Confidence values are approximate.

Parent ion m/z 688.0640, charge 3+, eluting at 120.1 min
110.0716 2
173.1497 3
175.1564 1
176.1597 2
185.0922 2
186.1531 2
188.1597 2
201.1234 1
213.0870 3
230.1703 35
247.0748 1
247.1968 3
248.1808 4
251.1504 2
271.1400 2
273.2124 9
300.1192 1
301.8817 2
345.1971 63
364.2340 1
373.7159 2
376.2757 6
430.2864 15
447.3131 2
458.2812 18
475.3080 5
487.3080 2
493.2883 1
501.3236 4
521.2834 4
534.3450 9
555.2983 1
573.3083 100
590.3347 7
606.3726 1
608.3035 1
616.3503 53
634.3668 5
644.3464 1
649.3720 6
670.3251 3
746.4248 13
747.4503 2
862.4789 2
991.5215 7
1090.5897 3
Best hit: NGVIHLIDEVLIPDSAK[TMT6plex] (almost certain, 99%)
Molecular formula: C90[13C]4H157N22[15N]O28
Calculated monoisotopic mass: 2061.1673 Da
Mass error: +1.4 ppm
Organism: Mus musculus
Measured neutral mass: 2061.170 Da
Peak annotations: 110.0716: imm(H), 230.1703: cleaved tag, 271.1400: b3, 300.1192: PDS internal, 364.2340: IHL internal, 373.7159: y5²⁺, 376.2757: y1, 430.2864: y2-NH3, 447.3131: y2, 493.2883: a5, 521.2834: b5, 534.3450: y3, 606.3726: a6, 616.3503: b6-H2O, 634.3668: b6, 649.3720: y4, 746.4248: y5, 747.4503: b7, 862.4789: b8, 991.5215: b9, 1090.5897: b10

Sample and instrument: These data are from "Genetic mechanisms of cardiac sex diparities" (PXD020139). The material is from Mus musculus. Experimental condition: material: heart; mixed conditions: sexes and strains or genotypes in one TMT set; fraction: 3. The enzyme used for digestion was trypsin. These are HCD spectra acquired on Q Exactive HF.